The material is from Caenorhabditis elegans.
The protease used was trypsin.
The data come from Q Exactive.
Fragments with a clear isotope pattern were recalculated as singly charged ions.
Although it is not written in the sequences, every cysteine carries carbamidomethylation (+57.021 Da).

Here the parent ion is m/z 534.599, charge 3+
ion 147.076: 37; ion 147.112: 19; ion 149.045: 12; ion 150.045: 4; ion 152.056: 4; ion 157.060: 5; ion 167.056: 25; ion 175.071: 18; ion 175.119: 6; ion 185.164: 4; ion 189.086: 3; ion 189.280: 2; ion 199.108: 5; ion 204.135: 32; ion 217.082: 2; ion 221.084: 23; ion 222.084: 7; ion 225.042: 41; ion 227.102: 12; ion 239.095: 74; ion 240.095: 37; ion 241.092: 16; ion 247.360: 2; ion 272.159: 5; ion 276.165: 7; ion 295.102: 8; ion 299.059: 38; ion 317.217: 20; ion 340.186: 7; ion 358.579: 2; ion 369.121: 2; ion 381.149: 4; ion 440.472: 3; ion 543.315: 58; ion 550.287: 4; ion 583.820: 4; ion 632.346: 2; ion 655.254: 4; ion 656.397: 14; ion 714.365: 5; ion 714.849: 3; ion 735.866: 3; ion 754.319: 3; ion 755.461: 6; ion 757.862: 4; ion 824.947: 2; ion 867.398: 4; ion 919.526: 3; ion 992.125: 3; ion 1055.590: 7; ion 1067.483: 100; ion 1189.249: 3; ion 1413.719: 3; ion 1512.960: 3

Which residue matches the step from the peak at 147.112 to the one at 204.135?
The residue matching the gap of 57.023 is glycine (G), residue mass 57.021.

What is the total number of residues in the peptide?
Peptide length = 14 residues.

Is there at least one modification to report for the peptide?
None.

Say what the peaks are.
147.076	a2
147.112	y1
157.060	b2-H2O
175.071	b2
204.135	y2
272.159	y5^2
317.217	y3
340.186	internal-LPE
381.149	internal-DQH
543.315	y5
583.820	y10-NH3^2
656.397	y6
714.365	y12^2
755.461	y7
1055.590	y9

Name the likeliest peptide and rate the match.
SSEDQHYVLPEIGK (0.99)